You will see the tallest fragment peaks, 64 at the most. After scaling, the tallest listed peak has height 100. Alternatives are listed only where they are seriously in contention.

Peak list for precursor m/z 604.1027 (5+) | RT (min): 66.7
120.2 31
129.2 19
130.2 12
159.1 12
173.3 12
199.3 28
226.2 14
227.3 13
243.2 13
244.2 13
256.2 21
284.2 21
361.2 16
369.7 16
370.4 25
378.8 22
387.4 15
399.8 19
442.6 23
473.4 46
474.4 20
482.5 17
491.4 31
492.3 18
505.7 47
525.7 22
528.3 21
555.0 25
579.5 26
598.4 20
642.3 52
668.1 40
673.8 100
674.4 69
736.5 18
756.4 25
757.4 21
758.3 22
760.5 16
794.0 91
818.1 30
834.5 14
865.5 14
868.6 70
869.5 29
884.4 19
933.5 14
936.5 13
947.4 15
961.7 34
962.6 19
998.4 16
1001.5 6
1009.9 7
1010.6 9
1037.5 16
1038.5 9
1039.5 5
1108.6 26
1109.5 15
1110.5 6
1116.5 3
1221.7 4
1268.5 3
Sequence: ERELNNQNPWTFEHIATANMFGIRK
Certainty: 0.99
Other contenders: -
Modified residues: none
Chemical formula: C133H202N40O39S
Precursor mass error: -0.1 ppm
Explained intensity: 44%
Cleavages seen: 14 of 24
Precursor neutral mass: 3015.477 Da
Order not shown by the fragments: E1-L4, F12-H14, N19-F21, G22-K25
Labelled peaks:
120.2 31 [F immonium]
129.2 19 [unknown]
130.2 12 [unknown]
159.1 12 [W immonium]
173.3 12 [unknown]
199.3 28 [unknown]
226.2 14 [unknown]
227.3 13 [unknown]
243.2 13 [unknown]
244.2 13 [unknown]
256.2 21 [unknown]
284.2 21 [unknown]
361.2 16 [unknown]
369.7 16 [unknown]
370.4 25 [unknown]
378.8 22 [b6^2]
387.4 15 [unknown]
399.8 19 [unknown]
442.6 23 [unknown]
473.4 46 [y4]
474.4 20 [y4 13C]
482.5 17 [unknown]
491.4 31 [unknown]
492.3 18 [unknown]
505.7 47 [unknown]
525.7 22 [unknown]
528.3 21 [b4]
555.0 25 [y10^2]
579.5 26 [y15^3]
598.4 20 [unknown]
642.3 52 [b5]
668.1 40 [unknown]
673.8 100 [y17^3]
674.4 69 [unknown]
736.5 18 [unknown]
756.4 25 [b6]
757.4 21 [unknown]
758.3 22 [unknown]
760.5 16 [unknown]
794.0 91 [unknown]
818.1 30 [y14^2]
834.5 14 [unknown]
865.5 14 [y7]
868.6 70 [y15^2]
869.5 29 [unknown]
884.4 19 [b7]
933.5 14 [unknown]
936.5 13 [y8]
947.4 15 [unknown]
961.7 34 [y16^2]
962.6 19 [unknown]
998.4 16 [b8]
1001.5 6 [unknown]
1009.9 7 [y17^2]
1010.6 9 [unknown]
1037.5 16 [y9]
1038.5 9 [y9 13C]
1039.5 5 [unknown]
1108.6 26 [y10]
1109.5 15 [y10 13C]
1110.5 6 [unknown]
1116.5 3 [unknown]
1221.7 4 [y11]
1268.5 3 [unknown]

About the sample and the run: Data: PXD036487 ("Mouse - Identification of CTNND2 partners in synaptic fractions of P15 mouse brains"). The sample was prepared from Mus musculus. The peptides result from digestion with trypsin. For these measurements the instrument was Orbitrap Fusion and fragmentation was done by HCD. Fragment masses are of low resolution, good to about 0.5 m/z.